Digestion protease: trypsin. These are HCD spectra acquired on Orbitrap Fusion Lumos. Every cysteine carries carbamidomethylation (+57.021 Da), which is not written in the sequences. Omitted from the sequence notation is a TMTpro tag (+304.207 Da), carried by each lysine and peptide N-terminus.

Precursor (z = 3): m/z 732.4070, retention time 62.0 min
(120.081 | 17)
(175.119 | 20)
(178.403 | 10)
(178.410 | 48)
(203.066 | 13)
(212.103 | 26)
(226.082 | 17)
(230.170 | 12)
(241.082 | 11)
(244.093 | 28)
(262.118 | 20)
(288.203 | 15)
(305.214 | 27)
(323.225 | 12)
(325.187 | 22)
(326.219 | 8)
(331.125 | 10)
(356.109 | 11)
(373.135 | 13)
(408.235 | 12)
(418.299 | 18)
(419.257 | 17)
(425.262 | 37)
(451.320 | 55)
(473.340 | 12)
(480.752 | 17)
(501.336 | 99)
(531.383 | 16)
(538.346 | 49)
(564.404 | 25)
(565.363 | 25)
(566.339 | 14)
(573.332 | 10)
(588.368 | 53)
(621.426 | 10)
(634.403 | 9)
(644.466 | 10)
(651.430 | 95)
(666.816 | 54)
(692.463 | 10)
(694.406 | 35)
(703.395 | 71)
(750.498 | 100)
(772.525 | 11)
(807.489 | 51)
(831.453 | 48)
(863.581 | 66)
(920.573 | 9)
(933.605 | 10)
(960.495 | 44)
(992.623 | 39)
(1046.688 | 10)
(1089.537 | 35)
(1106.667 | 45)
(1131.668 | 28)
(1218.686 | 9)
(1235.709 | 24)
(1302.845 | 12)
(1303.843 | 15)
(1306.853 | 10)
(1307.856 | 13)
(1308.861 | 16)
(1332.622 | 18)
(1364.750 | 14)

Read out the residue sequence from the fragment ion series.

The precursor, m/z 732.4070 with charge state 3+, has neutral mass 2194.199 Da.

Stepping through the y ions from the C-terminus, beginning from water plus a proton (19.018):
y1 175.119: +156.101 = R
y2 288.203: +113.084 = L/I
y3 425.262: +137.059 = H
y4 538.346: +113.084 = L/I
y5 651.430: +113.084 = L/I
y6 750.498: +99.068 = V
y7 863.581: +113.083 = L/I
y8 992.623: +129.042 = E
y9 1106.667: +114.044 = N
y10 1235.709: +129.042 = E
y11 1364.750: +129.041 = E
The last y ion falls 830.46 short of MH+, which corresponds to a stretch that the mass alone does not identify

b ladder (N-terminus first), start = proton (1.007):
b2 501.336: +500.329 = a mass that would fit P + V, after taking off the terminal +304.21
b3 588.368: +87.032 = S
b4 703.395: +115.027 = D
b5 831.453: +128.058 = Q
b6 960.495: +129.042 = E
b7 1089.537: +129.042 = E
b9 1332.622: +243.085 = a mass that would fit D + Q, or E + N, or G + W

Reading, N- to C-terminus: [500.329 Da]SDQEENELVLLHLR (unresolved stretches are given as masses). Any L could be I.

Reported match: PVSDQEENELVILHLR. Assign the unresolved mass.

[TMTpro]-PV weighs 500.328, for the gap of 500.329.
The whole peptide comes to 2194.192 Da, against 2194.199 measured.

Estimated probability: 99%
Peak annotations: {"y1": 175.119, "int(SD)": 203.066, "int(DQ)": 244.093, "y2": 288.203, "whole tag": 305.214, "y5++": 326.219, "int(SDQ)": 331.125, "int(DQE)": 373.135, "y3-NH3": 408.235, "y3": 425.262, "a2": 473.340, "b2": 501.336, "y4": 538.346, "b3": 588.368, "y5-NH3": 634.403, "y5": 651.430, "b4": 703.395, "y6": 750.498, "b5": 831.453, "y7": 863.581, "b6": 960.495, "y8": 992.623, "b7": 1089.537, "y9": 1106.667, "y10-NH3": 1218.686, "y10": 1235.709, "b9": 1332.622, "y11": 1364.750}